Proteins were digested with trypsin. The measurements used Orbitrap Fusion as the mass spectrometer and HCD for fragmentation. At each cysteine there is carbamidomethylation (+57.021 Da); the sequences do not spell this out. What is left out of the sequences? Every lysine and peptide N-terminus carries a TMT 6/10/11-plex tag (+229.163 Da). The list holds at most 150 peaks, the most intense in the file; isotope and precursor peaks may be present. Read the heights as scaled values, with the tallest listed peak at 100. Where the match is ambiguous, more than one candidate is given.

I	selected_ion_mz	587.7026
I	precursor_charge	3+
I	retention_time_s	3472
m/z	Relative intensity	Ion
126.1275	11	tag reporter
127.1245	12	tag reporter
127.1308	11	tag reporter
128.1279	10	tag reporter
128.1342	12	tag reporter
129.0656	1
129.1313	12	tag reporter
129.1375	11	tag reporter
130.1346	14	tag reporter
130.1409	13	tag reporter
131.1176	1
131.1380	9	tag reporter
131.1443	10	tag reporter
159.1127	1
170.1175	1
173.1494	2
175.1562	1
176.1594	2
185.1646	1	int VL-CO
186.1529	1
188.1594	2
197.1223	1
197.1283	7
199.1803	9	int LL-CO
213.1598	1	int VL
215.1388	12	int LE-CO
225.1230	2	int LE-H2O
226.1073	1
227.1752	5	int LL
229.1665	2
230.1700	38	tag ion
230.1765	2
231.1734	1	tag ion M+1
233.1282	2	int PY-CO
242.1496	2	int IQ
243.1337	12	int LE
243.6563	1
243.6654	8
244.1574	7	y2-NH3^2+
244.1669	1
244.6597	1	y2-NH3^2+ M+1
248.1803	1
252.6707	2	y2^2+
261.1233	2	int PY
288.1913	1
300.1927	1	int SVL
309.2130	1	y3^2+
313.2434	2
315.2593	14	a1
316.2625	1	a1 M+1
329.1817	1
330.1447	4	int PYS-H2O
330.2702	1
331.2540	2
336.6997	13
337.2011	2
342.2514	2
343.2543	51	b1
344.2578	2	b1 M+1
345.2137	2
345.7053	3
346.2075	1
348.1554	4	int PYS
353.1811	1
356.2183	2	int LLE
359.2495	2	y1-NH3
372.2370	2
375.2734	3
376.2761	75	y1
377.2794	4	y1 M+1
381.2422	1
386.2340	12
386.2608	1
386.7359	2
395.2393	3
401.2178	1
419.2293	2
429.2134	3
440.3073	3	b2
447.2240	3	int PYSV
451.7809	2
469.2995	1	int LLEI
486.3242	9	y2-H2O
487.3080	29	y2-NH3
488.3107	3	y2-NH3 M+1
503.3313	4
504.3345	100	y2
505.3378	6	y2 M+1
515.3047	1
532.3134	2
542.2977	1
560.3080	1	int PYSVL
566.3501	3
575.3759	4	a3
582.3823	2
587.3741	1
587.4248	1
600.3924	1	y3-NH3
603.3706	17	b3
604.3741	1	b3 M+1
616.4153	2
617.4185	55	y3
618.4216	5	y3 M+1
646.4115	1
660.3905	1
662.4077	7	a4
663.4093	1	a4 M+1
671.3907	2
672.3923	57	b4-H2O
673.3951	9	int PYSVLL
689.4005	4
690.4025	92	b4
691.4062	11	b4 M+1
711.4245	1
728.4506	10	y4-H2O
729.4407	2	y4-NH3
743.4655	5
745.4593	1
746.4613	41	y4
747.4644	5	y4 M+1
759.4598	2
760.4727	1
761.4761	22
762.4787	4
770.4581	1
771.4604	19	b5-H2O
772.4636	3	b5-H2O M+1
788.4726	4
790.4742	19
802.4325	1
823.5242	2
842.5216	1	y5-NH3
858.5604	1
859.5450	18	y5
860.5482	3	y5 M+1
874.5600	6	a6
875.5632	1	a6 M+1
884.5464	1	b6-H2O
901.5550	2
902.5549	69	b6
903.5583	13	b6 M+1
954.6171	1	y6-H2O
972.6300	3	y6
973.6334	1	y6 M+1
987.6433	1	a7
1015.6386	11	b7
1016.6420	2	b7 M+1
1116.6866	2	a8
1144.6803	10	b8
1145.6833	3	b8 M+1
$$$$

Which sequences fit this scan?
LPYSVLLEIQK
P(correct): 0.99

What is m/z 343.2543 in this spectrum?
The peak at m/z 343.2543 belongs to b1, i.e. the first residue (L), charge 1+.

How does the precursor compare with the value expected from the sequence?
The calculated m/z comes out at 587.7024, for an error of +0.4 ppm.

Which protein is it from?
Phosphoserine aminotransferase (Psat1, A0A0G2KAC0), residues 17 to 27; number of other genes with the same peptide: 1.

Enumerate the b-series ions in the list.
b1, b2, b3, b4, b6, b7 and b8.